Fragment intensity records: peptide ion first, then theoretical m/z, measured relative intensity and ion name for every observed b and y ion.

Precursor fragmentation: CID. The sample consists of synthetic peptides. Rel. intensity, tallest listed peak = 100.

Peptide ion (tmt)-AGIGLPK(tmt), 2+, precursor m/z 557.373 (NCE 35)
473.328 / 100 (y2)
641.418 / 51 (b5)
643.434 / 50 (y4)
471.313 / 34 (b3)
528.334 / 32 (b4)
813.540 / 23 (y6)
358.229 / 19 (b2)
301.207 / 13 (b1)
756.518 / 12 (y5)
376.276 / 10 (y1)
586.413 / 7 (y3)
738.471 / 1 (b6)

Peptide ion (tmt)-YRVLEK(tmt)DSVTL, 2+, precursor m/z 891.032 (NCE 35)
681.911 / 100 (b7^2+)
761.487 / 18 (b4)
725.427 / 13 (b8^2+)
825.485 / 13 (b10^2+)
774.961 / 11 (b9^2+)
624.397 / 3 (b6^2+)
549.335 / 2 (b2)
1133.661 / 2 (y8)
1232.730 / 2 (y9)
648.403 / 1 (b3)
1020.577 / 1 (y7)

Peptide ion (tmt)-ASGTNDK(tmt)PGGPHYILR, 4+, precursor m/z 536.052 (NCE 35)
456.756 / 100 (y8^2+)
566.822 / 49 (b7^2+)
564.350 / 34 (y4)
526.619 / 33 (b12^3+)
775.378 / 29 (b6)
505.283 / 27 (y9^2+)
672.370 / 23 (b10^2+)
580.974 / 12 (b13^3+)
618.669 / 12 (b14^3+)
656.363 / 12 (b15^3+)
399.735 / 11 (y6^2+)
701.409 / 11 (y5)
401.287 / 10 (y3)
388.239 / 9 (b2)
351.208 / 8 (y5^2+)
428.245 / 8 (y7^2+)
798.462 / 8 (y6)
1009.558 / 8 (y9)
643.859 / 7 (b9^2+)
445.261 / 6 (b3)
494.619 / 5 (y11^3+)
546.308 / 5 (b4)
175.119 / 4 (y1)
614.334 / 4 (y15^3+)
660.351 / 4 (b5)
912.505 / 4 (y8)
615.348 / 3 (b8^2+)
683.911 / 3 (y10^2+)
741.425 / 3 (y11^2+)
789.425 / 3 (b12^2+)
288.203 / 2 (y2)
301.207 / 2 (b1)
585.323 / 2 (y14^3+)
720.896 / 2 (b11^2+)
855.484 / 2 (y7)

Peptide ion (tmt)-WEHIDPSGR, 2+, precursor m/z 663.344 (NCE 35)
910.462 / 100 (b5)
416.225 / 88 (y4)
545.292 / 7 (b2)
398.221 / 4 (b4^2+)
682.351 / 4 (b3)
781.395 / 4 (y7)
795.435 / 4 (b4)
531.252 / 1 (y5)
1151.568 / 1 (b8)

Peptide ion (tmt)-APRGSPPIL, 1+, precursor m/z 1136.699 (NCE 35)
836.499 / 100 (y8)
1005.604 / 86 (b8)
698.415 / 83 (b5)
554.361 / 61 (b3)
439.292 / 60 (y4)
611.383 / 17 (b4)
526.324 / 13 (y5)
892.520 / 9 (b7)
795.467 / 5 (b6)
398.260 / 4 (b2)
583.345 / 4 (y6)
342.239 / 3 (y3)
739.446 / 3 (y7)

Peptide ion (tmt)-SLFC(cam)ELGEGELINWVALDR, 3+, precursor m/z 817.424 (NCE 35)
474.267 / 100 (y4)
873.458 / 74 (y7)
573.336 / 48 (y5)
986.542 / 45 (y8)
759.415 / 42 (y6)
979.512 / 39 (b6)
792.923 / 32 (y14^2+)
403.230 / 29 (y3)
1165.576 / 23 (b8)
290.146 / 19 (y2)
643.349 / 19 (y11^2+)
737.385 / 19 (b4)
1099.626 / 19 (y9)
866.428 / 16 (b5)
577.355 / 13 (b3)
857.444 / 13 (y15^2+)
1351.640 / 13 (b10)
1577.808 / 13 (b12)
430.286 / 10 (b2)
707.870 / 10 (y12^2+)
736.381 / 10 (y13^2+)
937.459 / 10 (y16^2+)
1010.993 / 10 (y17^2+)
550.317 / 6 (y9^2+)
614.838 / 6 (y10^2+)
1036.533 / 6 (b7)
1285.690 / 6 (y11)
1464.724 / 6 (b11)
317.202 / 3 (b1)
437.233 / 3 (y7^2+)
1067.536 / 3 (y18^2+)
1222.598 / 3 (b9)
1228.668 / 3 (y10)
1691.851 / 3 (b13)

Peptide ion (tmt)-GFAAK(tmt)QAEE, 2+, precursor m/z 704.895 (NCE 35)
631.369 / 100 (b8^2+)
531.329 / 47 (b6^2+)
566.848 / 28 (b7^2+)
467.300 / 20 (b5^2+)
975.531 / 16 (y7)
904.494 / 13 (y6)
576.334 / 11 (b4)
505.297 / 10 (b3)
833.457 / 10 (y5)
434.260 / 9 (b2)
1122.599 / 6 (y8)
287.192 / 5 (b1)
476.199 / 5 (y4)
933.592 / 5 (b5)
561.803 / 2 (y8^2+)
488.269 / 1 (y7^2+)
1061.651 / 1 (b6)

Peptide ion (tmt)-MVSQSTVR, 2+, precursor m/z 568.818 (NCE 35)
547.311 / 100 (b3)
776.426 / 92 (y7)
962.518 / 68 (b7)
361.211 / 61 (b1)
863.449 / 61 (b6)
677.358 / 56 (y6)
460.279 / 55 (b2)
675.370 / 40 (b4)
175.119 / 37 (y1)
762.402 / 37 (b5)
462.267 / 13 (y4)
590.326 / 13 (y5)
388.717 / 10 (y7^2+)
231.637 / 8 (y4^2+)
274.187 / 8 (y2)
375.235 / 8 (y3)
339.182 / 5 (y6^2+)

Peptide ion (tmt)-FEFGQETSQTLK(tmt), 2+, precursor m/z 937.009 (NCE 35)
506.281 / 100 (b2)
906.546 / 97 (y6)
1367.737 / 94 (y10)
1220.668 / 82 (y9)
967.472 / 78 (b6)
376.276 / 70 (y1)
1497.742 / 69 (b11)
838.430 / 57 (b5)
805.498 / 54 (y5)
653.350 / 53 (b3)
1035.588 / 47 (y7)
590.407 / 43 (y3)
1496.779 / 41 (y11)
377.239 / 36 (b1)
1068.520 / 36 (b7)
1283.611 / 36 (b9)
489.360 / 34 (y2)
710.371 / 33 (b4)
1384.658 / 28 (b10)
718.466 / 24 (y4)
1163.647 / 21 (y8)
1155.552 / 18 (b8)
684.372 / 5 (y10^2+)
748.893 / 1 (y11^2+)

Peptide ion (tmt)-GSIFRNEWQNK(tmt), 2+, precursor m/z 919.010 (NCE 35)
804.457 / 100 (y4)
1033.563 / 79 (b7)
602.325 / 64 (y7^2+)
376.276 / 51 (y1)
731.375 / 51 (b10^2+)
732.401 / 45 (y9^2+)
790.477 / 43 (b5)
1047.542 / 38 (y6)
618.377 / 32 (y3)
1219.642 / 32 (b8)
490.319 / 28 (y2)
1203.643 / 26 (y7)
1461.744 / 26 (b10)
933.499 / 23 (y5)
1347.701 / 21 (b9)
675.859 / 17 (y8^2+)
904.520 / 17 (b6)
487.308 / 15 (b3)
1463.796 / 15 (y9)
1350.712 / 13 (y8)
634.376 / 11 (b4)
775.917 / 11 (y10^2+)
1550.828 / 11 (y10)
374.224 / 8 (b2)
517.285 / 8 (b7^2+)
674.354 / 8 (b9^2+)
467.253 / 6 (y5^2+)
610.325 / 4 (b8^2+)
287.192 / 2 (b1)
452.764 / 2 (b6^2+)
524.275 / 2 (y6^2+)

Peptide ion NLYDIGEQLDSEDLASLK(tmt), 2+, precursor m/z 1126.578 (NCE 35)
1161.542 / 100 (b10)
1091.615 / 89 (y8)
506.225 / 87 (b4)
760.513 / 66 (y5)
376.276 / 64 (y1)
1492.644 / 53 (b13)
1746.932 / 51 (y14)
1633.848 / 45 (y13)
1876.881 / 43 (b17)
1206.641 / 38 (y9)
576.392 / 34 (y3)
933.431 / 34 (b8)
1046.515 / 34 (b9)
619.309 / 32 (b5)
805.373 / 30 (b7)
1319.726 / 26 (y10)
1013.015 / 23 (y16^2+)
875.540 / 21 (y6)
1447.784 / 21 (y11)
1676.765 / 21 (b15)
489.360 / 19 (y2)
1605.728 / 19 (b14)
647.429 / 17 (y4)
676.330 / 13 (b6)
1004.583 / 11 (y7)
1377.617 / 11 (b12)
1576.827 / 11 (y12)
1763.797 / 11 (b16)
1248.574 / 9 (b11)
603.824 / 6 (y9^2+)
1069.557 / 6 (y17^2+)
724.396 / 4 (y11^2+)
931.483 / 2 (y15^2+)

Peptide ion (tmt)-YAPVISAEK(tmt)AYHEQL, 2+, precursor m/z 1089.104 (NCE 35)
1023.557 / 100 (b14^2+)
959.527 / 91 (b13^2+)
895.006 / 65 (b12^2+)
1713.937 / 49 (y13)
464.271 / 38 (b2)
1404.732 / 35 (y10)
826.477 / 31 (b11^2+)
660.392 / 25 (b4)
393.234 / 23 (b1)
773.476 / 23 (b5)
1651.946 / 21 (b11)
1117.620 / 20 (y7)
1784.974 / 19 (y14)
1060.588 / 18 (b8)
857.472 / 16 (y13^2+)
744.945 / 15 (b10^2+)
892.991 / 15 (y14^2+)
1317.700 / 15 (y9)
1488.883 / 15 (b10)
1417.846 / 14 (b9)
1517.816 / 13 (y11)
526.262 / 12 (y4)
860.508 / 10 (b6)
709.426 / 9 (b9^2+)
1246.663 / 9 (y8)
760.362 / 6 (y6)
561.323 / 5 (b3)
659.354 / 5 (y9^2+)
689.325 / 5 (y5)
931.545 / 5 (b7)
759.412 / 4 (y11^2+)
702.870 / 3 (y10^2+)
1616.885 / 3 (y12)
559.314 / 2 (y7^2+)

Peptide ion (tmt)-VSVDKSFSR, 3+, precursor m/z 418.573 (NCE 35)
496.251 / 100 (y4)
630.366 / 71 (b4)
496.784 / 47 (b7^2+)
409.219 / 40 (y3)
312.677 / 36 (y5^2+)
515.339 / 36 (b3)
370.190 / 20 (y6^2+)
262.151 / 10 (y2)
248.629 / 8 (y4^2+)
329.239 / 8 (b1)
624.346 / 6 (y5)
175.119 / 5 (y1)
540.300 / 5 (b8^2+)
758.461 / 5 (b5)
463.241 / 3 (y8^2+)
379.734 / 2 (b5^2+)
739.373 / 2 (y6)
423.250 / 1 (b6^2+)